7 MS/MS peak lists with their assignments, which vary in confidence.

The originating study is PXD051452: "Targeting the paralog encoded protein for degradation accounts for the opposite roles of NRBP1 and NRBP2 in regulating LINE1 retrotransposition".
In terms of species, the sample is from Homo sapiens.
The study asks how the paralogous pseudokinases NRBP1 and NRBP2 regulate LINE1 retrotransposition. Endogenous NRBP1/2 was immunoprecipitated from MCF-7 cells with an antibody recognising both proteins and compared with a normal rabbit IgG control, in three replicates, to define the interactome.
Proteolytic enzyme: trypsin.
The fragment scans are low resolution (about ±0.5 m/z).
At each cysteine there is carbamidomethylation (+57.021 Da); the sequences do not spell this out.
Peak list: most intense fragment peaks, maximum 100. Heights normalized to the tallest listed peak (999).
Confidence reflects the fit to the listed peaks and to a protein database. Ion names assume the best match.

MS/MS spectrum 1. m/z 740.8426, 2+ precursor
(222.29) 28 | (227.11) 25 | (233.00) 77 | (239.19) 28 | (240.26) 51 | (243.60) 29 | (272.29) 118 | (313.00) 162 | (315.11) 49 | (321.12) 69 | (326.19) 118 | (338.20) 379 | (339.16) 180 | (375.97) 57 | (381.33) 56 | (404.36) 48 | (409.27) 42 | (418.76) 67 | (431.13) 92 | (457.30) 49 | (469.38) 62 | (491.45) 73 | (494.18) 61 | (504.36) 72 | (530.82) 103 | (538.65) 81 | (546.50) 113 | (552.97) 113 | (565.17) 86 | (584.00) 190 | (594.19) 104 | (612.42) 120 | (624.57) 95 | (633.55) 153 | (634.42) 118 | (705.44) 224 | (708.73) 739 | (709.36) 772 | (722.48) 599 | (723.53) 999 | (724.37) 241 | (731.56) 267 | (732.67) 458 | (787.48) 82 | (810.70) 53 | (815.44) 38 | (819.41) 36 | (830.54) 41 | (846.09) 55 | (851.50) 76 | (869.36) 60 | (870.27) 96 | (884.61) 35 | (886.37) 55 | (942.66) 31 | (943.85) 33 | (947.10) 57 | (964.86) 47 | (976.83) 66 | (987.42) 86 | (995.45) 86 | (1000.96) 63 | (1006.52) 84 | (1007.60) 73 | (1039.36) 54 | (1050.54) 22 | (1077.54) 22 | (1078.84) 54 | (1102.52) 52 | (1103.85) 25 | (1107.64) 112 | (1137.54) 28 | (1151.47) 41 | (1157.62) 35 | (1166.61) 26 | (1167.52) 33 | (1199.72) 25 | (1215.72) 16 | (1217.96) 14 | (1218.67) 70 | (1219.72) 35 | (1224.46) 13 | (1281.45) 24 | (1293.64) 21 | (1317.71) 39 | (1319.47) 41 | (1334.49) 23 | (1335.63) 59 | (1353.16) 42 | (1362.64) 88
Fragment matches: none made
Candidate: none found

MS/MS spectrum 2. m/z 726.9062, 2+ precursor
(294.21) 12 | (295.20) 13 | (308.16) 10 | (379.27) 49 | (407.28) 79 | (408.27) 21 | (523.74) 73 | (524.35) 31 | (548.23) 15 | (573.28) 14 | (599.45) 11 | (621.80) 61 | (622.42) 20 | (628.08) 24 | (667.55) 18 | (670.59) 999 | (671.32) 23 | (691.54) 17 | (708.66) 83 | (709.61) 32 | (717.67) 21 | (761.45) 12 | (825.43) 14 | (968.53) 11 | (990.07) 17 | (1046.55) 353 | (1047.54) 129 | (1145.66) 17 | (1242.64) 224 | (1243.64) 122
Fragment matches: 308.16 b3, 379.27 a4, 407.28 b4, 408.27 b4 13C, 523.74 y10^2, 621.80 y12^2, 670.59 y13^2, 1046.55 y10, 1047.54 y10 13C, 1242.64 y12, 1243.64 y12 13C
Candidate: IPPVPSTTSPISTR (fairly confident)
Precursor error: -0.4 ppm
Stretches of unproven order: P5-R14

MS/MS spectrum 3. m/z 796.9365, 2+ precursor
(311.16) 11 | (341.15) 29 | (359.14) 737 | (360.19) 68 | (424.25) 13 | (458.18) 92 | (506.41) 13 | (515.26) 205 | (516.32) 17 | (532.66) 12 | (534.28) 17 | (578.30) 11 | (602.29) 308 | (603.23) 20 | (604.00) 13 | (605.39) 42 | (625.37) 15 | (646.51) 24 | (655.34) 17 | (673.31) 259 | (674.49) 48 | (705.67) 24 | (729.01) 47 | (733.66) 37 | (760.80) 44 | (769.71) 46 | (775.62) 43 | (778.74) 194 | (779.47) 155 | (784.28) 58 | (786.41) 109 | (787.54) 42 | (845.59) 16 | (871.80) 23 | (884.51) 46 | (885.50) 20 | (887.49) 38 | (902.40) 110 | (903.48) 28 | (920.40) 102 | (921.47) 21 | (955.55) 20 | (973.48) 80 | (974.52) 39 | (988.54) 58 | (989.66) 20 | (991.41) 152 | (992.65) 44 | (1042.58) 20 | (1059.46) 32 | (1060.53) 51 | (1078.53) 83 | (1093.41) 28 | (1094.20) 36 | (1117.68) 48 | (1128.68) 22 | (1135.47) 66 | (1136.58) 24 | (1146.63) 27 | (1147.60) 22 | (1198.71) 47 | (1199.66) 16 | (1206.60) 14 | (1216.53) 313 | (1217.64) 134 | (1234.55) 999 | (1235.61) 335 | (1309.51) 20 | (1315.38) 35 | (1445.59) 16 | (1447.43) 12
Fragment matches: 341.15 y3-18, 359.14 y3, 360.19 y3 13C, 458.18 y4, 515.26 y5, 516.32 y5 13C, 602.29 y6, 603.23 y6 13C, 605.39 a6, 673.31 y7, 674.49 y7 13C, 786.41 y8, 787.54 y8 13C, 902.40 b9-18, 903.48 b9-18 13C, 920.40 b9, 921.47 b9 13C, 973.48 b10-18, 974.52 b10-18 13C, 991.41 b10, 1060.53 b11-18, 1078.53 b11, 1117.68 b12-18, 1135.47 b12, 1136.58 b12 13C, 1216.53 b13-18, 1217.64 b13-18 13C, 1234.55 b13, 1235.61 b13 13C
Candidate: ALIYTASSLASGVPSR (fairly confident)
Precursor error: +0.9 ppm
Stretches of unproven order: A1-S8, P14-R16

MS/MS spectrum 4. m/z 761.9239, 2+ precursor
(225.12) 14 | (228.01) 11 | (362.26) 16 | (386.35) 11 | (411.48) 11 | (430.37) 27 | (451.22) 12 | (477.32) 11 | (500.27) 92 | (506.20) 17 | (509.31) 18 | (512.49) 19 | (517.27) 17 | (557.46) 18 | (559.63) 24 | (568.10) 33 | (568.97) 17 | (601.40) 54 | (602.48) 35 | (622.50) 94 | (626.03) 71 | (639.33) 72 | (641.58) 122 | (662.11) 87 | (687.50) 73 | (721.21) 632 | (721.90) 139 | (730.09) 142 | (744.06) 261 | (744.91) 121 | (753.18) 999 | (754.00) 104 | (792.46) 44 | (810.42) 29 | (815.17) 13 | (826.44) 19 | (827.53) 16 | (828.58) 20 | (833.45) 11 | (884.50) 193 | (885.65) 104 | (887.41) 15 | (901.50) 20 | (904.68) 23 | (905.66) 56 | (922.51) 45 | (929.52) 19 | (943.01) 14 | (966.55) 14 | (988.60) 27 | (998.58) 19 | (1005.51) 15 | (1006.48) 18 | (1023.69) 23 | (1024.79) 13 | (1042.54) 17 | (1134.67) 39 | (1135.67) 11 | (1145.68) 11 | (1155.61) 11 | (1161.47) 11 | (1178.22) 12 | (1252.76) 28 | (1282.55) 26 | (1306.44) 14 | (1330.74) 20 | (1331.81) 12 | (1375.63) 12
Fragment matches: 500.27 y4, 568.10 y10^2, 601.40 y5, 639.33 b5, 641.58 y11^2, 753.18 precursor-18^2, 792.46 b7-17, 810.42 y7-17, 884.50 y8, 885.65 y8 13C, 922.51 b8, 1023.69 b9, 1024.79 b9 13C, 1134.67 y10, 1135.67 y10 13C, 1330.74 b12-18, 1331.81 b12-18 13C
Candidate: QLM[Oxidation]HLGLLTPVER (confident)
Precursor error: -0.3 ppm
Stretches of unproven order: Q1-L2, H4-L5, G6-L8, P10-R13

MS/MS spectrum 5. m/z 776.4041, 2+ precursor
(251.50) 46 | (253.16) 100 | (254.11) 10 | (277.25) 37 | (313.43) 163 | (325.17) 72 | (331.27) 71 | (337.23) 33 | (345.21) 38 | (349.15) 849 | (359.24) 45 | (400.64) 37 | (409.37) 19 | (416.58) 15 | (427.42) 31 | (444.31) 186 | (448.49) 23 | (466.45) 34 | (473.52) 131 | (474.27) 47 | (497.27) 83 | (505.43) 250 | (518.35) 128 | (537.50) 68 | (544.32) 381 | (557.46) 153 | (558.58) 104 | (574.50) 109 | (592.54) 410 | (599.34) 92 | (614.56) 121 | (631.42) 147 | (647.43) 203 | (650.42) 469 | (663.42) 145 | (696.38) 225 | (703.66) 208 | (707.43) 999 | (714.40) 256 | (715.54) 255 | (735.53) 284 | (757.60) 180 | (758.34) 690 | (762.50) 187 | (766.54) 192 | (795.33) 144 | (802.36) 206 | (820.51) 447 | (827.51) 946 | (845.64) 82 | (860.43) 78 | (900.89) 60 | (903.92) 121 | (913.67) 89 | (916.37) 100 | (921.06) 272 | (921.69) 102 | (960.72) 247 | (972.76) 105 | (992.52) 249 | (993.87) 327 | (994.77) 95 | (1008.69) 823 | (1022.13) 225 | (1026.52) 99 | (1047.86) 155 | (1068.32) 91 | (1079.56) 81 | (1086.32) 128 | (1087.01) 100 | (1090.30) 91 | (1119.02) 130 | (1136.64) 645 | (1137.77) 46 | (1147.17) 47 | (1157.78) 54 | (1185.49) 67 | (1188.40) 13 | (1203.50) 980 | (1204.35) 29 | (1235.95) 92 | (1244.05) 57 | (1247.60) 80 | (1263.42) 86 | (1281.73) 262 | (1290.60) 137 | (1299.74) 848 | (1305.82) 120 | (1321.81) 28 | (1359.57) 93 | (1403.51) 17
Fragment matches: 473.52 b4, 544.32 b5, 707.43 b6, 758.34 y6, 845.64 y7, 1008.69 y8, 1079.56 y9, 1290.60 b11
Candidate: ELETAYSNLLRDK (fairly confident)
Precursor error: -0.3 ppm
Stretches of unproven order: E1-T4, N8-R11, D12-K13

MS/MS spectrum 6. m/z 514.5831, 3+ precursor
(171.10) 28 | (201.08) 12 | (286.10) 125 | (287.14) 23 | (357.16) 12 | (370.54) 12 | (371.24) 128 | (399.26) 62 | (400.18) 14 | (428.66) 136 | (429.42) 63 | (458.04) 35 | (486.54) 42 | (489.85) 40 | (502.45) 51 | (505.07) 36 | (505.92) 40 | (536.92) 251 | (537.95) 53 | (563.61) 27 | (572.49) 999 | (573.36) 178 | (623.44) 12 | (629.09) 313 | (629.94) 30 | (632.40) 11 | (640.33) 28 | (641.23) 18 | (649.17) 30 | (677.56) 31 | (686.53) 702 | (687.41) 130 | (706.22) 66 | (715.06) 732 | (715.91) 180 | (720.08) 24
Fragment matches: 286.10 b6^2, 371.24 b4 or b8^2, 428.66 b9^2, 486.54 y8^2, 536.92 y9^2, 686.53 y5, 687.41 y5 13C
Candidate: QGNAVTLGDYYQGR (fairly confident)
Precursor error: +0.3 ppm
Stretches of unproven order: Q1-V5, L7-D9, Y10-R14

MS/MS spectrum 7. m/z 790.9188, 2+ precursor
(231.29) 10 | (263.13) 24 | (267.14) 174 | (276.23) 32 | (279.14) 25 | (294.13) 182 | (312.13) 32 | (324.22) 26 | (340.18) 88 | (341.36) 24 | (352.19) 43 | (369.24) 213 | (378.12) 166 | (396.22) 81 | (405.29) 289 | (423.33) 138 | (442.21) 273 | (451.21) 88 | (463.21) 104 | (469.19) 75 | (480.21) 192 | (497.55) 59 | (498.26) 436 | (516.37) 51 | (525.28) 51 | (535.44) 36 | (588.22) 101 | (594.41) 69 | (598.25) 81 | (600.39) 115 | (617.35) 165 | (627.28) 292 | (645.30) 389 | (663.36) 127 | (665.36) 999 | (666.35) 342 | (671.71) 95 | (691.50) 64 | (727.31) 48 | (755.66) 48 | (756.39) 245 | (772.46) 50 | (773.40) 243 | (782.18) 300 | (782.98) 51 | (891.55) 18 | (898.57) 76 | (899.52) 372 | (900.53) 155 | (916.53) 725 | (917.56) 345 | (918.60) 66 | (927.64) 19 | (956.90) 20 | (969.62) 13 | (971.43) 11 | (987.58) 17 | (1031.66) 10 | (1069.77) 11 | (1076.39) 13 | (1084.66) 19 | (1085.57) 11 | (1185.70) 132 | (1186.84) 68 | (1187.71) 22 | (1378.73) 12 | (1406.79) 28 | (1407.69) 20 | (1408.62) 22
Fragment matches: 378.12 b4-18, 396.22 b4, 480.21 y4-17, 497.55 y4, 516.37 y9^2, 594.41 y5, 665.36 b7, 666.35 b7 13C, 671.71 y12^2, 691.50 y6, 755.66 y14^2, 782.18 precursor-18^2, 898.57 y8-18, 899.52 y8-17, 900.53 y8-17 13C, 916.53 y8, 917.56 y8 13C, 987.58 b10, 1084.66 b11, 1085.57 b11 13C, 1185.70 y11, 1186.84 y11 13C, 1406.79 b14, 1407.69 b14 13C
Candidate: APARPGDQPPPPPQR (confident)
Precursor error: +0.7 ppm
Stretches of unproven order: P2-A3, P5-G6, Q8-P9, P12-Q14